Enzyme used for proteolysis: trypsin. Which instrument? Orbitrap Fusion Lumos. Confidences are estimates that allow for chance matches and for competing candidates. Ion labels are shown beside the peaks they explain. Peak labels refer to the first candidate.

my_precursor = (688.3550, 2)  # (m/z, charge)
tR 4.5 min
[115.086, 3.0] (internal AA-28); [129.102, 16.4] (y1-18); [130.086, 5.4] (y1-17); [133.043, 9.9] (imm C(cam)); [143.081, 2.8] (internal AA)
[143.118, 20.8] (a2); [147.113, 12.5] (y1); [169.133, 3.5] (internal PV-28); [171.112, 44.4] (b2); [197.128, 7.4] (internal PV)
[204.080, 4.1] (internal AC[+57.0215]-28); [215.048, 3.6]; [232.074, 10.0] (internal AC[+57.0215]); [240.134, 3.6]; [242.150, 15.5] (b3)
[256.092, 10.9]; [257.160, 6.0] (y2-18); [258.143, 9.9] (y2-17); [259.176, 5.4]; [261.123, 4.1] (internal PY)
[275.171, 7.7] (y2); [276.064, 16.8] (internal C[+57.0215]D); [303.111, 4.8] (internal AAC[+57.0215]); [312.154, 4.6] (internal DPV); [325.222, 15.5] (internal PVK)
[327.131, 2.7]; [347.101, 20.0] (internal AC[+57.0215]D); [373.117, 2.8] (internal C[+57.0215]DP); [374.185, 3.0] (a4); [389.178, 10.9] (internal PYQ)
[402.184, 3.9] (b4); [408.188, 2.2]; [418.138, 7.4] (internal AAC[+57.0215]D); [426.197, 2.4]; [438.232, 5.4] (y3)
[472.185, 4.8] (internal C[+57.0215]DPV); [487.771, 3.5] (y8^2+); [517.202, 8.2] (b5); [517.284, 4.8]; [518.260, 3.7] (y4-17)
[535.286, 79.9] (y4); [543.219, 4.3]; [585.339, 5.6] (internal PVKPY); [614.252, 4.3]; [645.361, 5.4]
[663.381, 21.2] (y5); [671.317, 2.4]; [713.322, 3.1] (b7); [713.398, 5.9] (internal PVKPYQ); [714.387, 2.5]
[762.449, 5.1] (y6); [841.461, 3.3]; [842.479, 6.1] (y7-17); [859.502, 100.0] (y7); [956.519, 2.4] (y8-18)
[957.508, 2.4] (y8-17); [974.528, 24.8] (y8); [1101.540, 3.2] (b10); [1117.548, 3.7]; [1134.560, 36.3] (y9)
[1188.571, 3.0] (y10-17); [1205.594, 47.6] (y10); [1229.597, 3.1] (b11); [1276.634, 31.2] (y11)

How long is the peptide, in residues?
12 residues.

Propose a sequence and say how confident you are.
VAAC[+57.0215]DPVKPYQK
Confidence: 0.99

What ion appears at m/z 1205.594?
The peak at m/z 1205.594 belongs to y10, i.e. the last 10 residues (ACDPVKPYQK), charge 1+.